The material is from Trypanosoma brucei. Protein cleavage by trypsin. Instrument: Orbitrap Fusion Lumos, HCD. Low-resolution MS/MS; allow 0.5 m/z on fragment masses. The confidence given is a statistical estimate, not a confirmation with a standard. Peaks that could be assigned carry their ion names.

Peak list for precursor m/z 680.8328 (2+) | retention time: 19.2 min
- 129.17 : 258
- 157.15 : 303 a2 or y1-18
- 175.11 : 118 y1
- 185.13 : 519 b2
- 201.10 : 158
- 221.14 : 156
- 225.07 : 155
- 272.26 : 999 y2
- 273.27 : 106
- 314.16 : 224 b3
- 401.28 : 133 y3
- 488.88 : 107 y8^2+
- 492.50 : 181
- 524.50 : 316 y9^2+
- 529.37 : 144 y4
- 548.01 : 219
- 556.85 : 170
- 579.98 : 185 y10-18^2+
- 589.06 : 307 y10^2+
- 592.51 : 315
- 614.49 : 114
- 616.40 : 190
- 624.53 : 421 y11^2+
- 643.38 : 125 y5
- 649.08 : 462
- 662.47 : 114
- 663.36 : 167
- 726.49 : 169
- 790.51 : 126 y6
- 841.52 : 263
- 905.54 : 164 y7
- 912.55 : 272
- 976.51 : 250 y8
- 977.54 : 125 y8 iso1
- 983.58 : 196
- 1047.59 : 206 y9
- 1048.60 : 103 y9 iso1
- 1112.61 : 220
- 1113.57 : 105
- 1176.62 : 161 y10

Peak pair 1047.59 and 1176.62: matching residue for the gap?
The spacing of 129.03 matches glutamate (E), whose residue mass is 129.04.

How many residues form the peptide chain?
The peptide has 12 residues.

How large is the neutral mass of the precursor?
1359.651 Da, from (m/z − 1.00728) × 2.

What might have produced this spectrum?
IAEAADM(+15.99)NKEPR
How sure: confident